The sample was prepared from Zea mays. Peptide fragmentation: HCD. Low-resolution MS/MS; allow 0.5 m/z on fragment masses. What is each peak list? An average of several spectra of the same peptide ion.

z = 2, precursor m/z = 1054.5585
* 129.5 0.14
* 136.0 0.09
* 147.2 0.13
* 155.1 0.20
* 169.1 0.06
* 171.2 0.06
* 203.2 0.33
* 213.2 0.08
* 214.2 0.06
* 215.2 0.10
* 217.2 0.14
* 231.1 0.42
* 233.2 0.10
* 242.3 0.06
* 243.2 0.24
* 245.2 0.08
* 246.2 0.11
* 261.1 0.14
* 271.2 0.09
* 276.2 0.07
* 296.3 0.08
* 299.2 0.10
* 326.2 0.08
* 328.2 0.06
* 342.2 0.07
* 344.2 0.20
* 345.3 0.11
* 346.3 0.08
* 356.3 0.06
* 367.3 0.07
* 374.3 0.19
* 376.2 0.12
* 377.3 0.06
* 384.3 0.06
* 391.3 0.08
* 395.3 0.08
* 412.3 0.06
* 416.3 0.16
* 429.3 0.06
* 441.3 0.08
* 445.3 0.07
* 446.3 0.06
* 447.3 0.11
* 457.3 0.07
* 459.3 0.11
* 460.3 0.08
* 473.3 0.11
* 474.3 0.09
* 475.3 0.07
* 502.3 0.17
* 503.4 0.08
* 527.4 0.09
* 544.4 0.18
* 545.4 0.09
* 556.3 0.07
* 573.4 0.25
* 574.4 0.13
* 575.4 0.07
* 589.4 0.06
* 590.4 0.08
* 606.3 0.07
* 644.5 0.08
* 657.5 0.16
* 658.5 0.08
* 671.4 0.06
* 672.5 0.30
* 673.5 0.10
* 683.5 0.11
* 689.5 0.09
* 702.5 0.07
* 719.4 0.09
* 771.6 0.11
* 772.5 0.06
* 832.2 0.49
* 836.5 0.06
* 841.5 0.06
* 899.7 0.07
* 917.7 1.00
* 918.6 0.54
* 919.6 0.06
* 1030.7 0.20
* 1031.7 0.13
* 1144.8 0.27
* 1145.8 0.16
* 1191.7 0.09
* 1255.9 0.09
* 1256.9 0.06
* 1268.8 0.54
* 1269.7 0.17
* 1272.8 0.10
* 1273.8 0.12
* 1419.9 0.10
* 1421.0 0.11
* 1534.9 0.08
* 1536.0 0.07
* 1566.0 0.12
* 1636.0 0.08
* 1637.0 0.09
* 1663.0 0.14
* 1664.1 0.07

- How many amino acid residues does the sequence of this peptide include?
  The peptide is 18 residues long.

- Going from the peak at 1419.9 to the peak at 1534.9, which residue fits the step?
  The gap equals 115.0 and corresponds to aspartate (D), which has a residue mass of 115.0.

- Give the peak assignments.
  136.0 = immonium Y, 147.2 = y1+, 203.2 = a2+, 213.2 = b2-H2O+, 231.1 = b2+, 246.2 = y2+, 326.2 = b3-H2O+, 344.2 = b3+, 345.3 = y3+, 416.3 = y4+, 445.3 = a4+, 473.3 = b4+, 527.4 = y5-NH3+, 544.4 = y5+, 545.4 = y5+ isotope, 556.3 = b5-H2O+, 574.4 = b5+, 657.5 = y6+, 658.5 = y6+ isotope, 671.4 = b6-H2O+, 689.5 = b6+, 836.5 = b7+, 899.7 = y8-H2O+, 917.7 = y8+, 918.6 = y8+ isotope, 1030.7 = y9+, 1031.7 = y9+ isotope, 1144.8 = y10+, 1145.8 = y10+ isotope, 1191.7 = b10+, 1272.8 = y11+, 1419.9 = y12+, 1534.9 = y13+, 1536.0 = y13+ isotope, 1636.0 = y14+, 1637.0 = y14+ isotope

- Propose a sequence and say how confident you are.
  VMLETDFQNLPYLQAVVK (99%)